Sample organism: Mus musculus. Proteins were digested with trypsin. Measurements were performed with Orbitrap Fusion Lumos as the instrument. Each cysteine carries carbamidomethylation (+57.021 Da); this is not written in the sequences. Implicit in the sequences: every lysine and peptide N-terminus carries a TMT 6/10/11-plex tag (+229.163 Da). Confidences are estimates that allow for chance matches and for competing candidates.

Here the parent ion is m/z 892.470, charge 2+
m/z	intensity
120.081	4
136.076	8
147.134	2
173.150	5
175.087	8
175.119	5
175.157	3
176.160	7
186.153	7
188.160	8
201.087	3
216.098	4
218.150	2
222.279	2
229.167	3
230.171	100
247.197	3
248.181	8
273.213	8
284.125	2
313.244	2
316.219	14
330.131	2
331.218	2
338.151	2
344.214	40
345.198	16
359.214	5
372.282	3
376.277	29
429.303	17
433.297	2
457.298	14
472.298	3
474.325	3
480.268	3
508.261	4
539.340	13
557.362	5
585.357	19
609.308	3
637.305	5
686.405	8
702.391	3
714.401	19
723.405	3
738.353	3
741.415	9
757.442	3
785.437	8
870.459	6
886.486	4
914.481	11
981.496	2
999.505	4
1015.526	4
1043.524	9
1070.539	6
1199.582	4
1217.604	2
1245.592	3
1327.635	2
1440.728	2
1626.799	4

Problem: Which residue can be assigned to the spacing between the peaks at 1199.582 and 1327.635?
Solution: A gap of 128.053 fits glutamine (Q), residue mass 128.059.

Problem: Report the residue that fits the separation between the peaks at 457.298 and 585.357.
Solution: Taking the difference yields 128.059, in agreement with glutamine (Q), residue mass 128.059.

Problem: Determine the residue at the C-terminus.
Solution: Lysine (K)

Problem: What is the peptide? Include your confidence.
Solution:
1. NLQEAEEW[+15.9949]YK | good

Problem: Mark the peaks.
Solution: cleaved tag at 230.171; b1 at 344.214; y1 at 376.277; b4 at 714.401; b3 at 585.357; a2 at 429.303; a1 at 316.219; b2 at 457.298; y2 at 539.340; b6 at 914.481; b7 at 1043.524; y3 at 741.415; b5 at 785.437; Imm-Y at 136.076; a4 at 686.405; y4 at 870.459; y6 at 1070.539; a3 at 557.362; y5 at 999.505; a6 at 886.486; a7 at 1015.526; y7 at 1199.582; y3-H2O at 723.405; a5 at 757.442; b8 at 1245.592; internal EA at 201.087; y5-H2O at 981.496; a8 at 1217.604; y9 at 1440.728; y8 at 1327.635; internal EAE at 330.131